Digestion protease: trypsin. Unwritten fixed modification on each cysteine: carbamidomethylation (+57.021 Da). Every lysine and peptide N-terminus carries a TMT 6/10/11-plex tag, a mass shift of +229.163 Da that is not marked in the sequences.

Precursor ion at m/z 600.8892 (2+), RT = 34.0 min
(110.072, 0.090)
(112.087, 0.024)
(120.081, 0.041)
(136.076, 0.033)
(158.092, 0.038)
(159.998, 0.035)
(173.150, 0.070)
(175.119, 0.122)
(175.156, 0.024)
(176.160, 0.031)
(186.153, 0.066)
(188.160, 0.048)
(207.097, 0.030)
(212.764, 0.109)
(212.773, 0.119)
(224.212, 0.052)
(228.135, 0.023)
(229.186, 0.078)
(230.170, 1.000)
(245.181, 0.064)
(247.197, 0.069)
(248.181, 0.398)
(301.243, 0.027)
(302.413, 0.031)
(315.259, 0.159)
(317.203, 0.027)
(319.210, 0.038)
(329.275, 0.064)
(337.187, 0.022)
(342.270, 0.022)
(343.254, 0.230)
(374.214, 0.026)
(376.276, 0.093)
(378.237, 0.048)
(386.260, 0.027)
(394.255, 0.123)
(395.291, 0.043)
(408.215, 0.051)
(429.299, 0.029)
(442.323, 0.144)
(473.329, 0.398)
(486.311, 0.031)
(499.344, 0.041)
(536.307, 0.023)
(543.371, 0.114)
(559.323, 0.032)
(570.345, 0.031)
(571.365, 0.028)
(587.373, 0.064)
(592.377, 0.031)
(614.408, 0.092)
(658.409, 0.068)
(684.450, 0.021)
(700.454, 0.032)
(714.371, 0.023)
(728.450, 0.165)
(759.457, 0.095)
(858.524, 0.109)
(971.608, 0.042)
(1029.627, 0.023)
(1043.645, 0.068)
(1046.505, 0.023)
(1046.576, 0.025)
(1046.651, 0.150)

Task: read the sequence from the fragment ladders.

The precursor's neutral mass is 1199.764 Da, given m/z 600.8892 and charge 2+.

From a start of water plus a proton (19.018), the y ions read from the C-terminal end:
y1 376.276: +357.258 = K(+229.16)
y2 473.329: +97.053 = P
y3 587.373: +114.044 = N
y4 658.409: +71.036 = A
y5 759.457: +101.048 = T
y6 858.524: +99.067 = V
From the last y ion up to MH+: 342.25 = L/I with the terminal +229.16

b series, reading in from the N-terminus, initial value a proton (1.007):
b1 343.254: +342.247 = L/I with the terminal +229.16
b2 442.323: +99.069 = V
b3 543.371: +101.048 = T
b4 614.408: +71.037 = A
b5 728.450: +114.042 = N
Interval from the last b ion to the full peptide (MH+ less H2O): 454.31 = perhaps K(+229.16) + P (order unknown)

We match the spectrum to IVTANPK, calculated mass 1199.764 Da. The mass differences alone cannot distinguish L from I.

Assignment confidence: 0.99
Interpreted peaks:
230.170  cleaved tag
315.259  a1
343.254  b1
376.276  y1
442.323  b2
473.329  y2
543.371  b3
570.345  y3-NH3
587.373  y3
592.377  p-NH3^2+
614.408  b4
658.409  y4
700.454  a5
728.450  b5
759.457  y5
858.524  y6